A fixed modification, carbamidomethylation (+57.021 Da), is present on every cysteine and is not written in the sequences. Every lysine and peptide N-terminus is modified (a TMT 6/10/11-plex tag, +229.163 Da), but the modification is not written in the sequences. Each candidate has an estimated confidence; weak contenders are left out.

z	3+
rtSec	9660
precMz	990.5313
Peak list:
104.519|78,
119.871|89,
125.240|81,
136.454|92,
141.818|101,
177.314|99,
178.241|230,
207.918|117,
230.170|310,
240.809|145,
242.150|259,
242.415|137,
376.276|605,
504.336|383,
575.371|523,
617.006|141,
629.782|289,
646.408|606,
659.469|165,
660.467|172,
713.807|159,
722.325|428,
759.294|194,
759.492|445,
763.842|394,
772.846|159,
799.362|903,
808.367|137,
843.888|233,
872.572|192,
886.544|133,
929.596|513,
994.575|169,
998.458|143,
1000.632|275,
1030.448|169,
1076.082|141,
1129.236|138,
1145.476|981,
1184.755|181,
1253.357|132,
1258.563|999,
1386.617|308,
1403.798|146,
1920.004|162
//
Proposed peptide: YCTFNDDIQGTAAVALAGLLAAQK (almost certain)
PTMs: only the fixed ones
Formula: C126[13C]8H215N31[15N]2O40S
Monoisotopic mass: 2968.5734 Da
Matched intensity: 54%
Backbone bonds with an ion: 13 of 23
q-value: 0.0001
Neutral mass: 2968.572 Da
Residues the ladder does not order: Y1-D6, G10-V14, A15-L16
Identified fragments:
376.28,y1+ +K
504.34,y2+ +Q
575.37,y3+ +A
646.41,y4+ +A
759.49,y5+ +L
872.57,y6+ +L
929.60,y7+ +G
1000.63,y8+ +A
1184.76,y10+ +AL
1030.45,b6+
1145.48,b7+ +D
1258.56,b8+ +I
1386.62,b9+ +Q
242.15,int(IQ)
230.17,tag ion

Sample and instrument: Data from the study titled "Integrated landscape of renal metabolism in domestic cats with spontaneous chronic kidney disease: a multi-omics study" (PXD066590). Sample source (organism): Felis catus. Sample details: material: kidney medulla. Protein cleavage by trypsin. The spectra were recorded on Orbitrap Fusion Lumos.